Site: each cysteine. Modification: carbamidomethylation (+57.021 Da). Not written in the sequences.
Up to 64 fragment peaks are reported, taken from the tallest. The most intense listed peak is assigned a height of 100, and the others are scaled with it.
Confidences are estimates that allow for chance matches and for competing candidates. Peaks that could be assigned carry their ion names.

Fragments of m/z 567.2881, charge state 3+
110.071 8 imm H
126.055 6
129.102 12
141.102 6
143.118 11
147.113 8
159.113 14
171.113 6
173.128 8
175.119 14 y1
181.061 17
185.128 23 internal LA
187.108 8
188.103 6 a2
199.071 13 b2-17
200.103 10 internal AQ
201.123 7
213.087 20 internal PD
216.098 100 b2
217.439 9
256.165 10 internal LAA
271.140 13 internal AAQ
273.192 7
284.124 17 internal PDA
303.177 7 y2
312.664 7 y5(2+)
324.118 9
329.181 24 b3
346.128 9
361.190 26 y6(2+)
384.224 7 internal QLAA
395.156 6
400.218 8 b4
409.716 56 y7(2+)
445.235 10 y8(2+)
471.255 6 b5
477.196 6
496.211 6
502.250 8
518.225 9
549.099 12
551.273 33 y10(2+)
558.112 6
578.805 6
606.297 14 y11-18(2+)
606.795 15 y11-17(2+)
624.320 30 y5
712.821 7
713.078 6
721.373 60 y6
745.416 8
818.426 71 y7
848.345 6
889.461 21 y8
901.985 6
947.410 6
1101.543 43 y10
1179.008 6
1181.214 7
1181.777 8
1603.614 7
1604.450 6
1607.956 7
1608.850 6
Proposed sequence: SQLAAQPDAPPPSHQR - confident
PTMs: none
Elemental formula: C72H114N24O24
Calculated mass: 1698.8438 Da
Mass error: -0.8 ppm
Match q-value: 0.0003
Protein: Ubiquitin domain (A0A0F7SS98)
Species: Phaffia rhodozyma
Observed mass: 1698.842 Da

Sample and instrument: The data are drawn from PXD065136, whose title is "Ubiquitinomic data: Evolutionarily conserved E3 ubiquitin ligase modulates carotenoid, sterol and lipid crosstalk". The sample originates from Phaffia rhodozyma. Experimental condition: strain: CBS 6938; material: cells; time: 12 h culture; extract: K-ε-GG ubiquitin remnant peptide enrichment. The digesting enzyme was trypsin. Fragmentation was carried out by HCD, with Q Exactive HF-X as the instrument.